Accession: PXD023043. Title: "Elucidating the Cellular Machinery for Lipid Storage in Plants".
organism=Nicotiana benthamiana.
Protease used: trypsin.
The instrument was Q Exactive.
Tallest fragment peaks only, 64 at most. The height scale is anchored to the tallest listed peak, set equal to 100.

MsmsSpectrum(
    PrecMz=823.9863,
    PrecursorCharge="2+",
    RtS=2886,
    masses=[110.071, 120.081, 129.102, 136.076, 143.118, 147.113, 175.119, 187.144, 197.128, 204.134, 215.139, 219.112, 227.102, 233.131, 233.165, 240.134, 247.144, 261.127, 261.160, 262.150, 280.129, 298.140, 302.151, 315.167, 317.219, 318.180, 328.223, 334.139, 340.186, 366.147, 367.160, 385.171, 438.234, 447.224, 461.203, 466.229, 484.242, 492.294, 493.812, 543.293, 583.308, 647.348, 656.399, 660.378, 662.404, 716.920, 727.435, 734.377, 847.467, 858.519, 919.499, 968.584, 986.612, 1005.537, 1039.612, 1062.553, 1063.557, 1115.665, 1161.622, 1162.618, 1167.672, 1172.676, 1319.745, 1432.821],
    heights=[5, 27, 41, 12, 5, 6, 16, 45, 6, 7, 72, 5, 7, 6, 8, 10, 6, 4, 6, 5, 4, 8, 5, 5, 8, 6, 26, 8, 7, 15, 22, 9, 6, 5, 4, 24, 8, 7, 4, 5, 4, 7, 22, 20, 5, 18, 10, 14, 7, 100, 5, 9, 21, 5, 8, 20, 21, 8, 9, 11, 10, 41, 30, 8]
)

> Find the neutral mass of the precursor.
Mass (neutral) 1645.958 Da, computed as (m/z − 1.00728) × 2.

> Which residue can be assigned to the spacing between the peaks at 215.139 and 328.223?
The interval measures 113.084 and matches leucine or isoleucine (L/I), residue mass 113.084.

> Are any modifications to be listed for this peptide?
No, nothing to report.

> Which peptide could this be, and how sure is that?
1. TLLFGEKPVAVFGIR 99%

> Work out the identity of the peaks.
175.119 -> y1; 492.294 -> y4; 662.404 -> y6; 858.519 -> y8; 986.612 -> y9; 493.812 -> y9²⁺; 1115.665 -> y10; 1172.676 -> y11; 1319.745 -> y12; 660.378 -> y12²⁺; 1432.821 -> y13; 716.920 -> y13²⁺; 215.139 -> b2; 328.223 -> b3; 197.128 -> b2-H2O; 187.144 -> a2; 233.165 -> internal-LF-CO; 247.144 -> internal-VF; 261.160 -> internal-LF; 315.167 -> internal-GEK; 318.180 -> internal-LFG; 334.139 -> internal-FGE; 447.224 -> internal-LFGE; 120.081 -> imm. F
Probably co-isolated: FAM(ox)LGAAGAIAPEILGK/2 at m/z 823.45, with 147.113 -> y1; 204.134 -> y2; 219.112 -> b2; 317.219 -> y3; 366.147 -> b3; 656.399 -> y6; 727.435 -> y7; 968.584 -> y10; 1039.612 -> y11; 1167.672 -> y13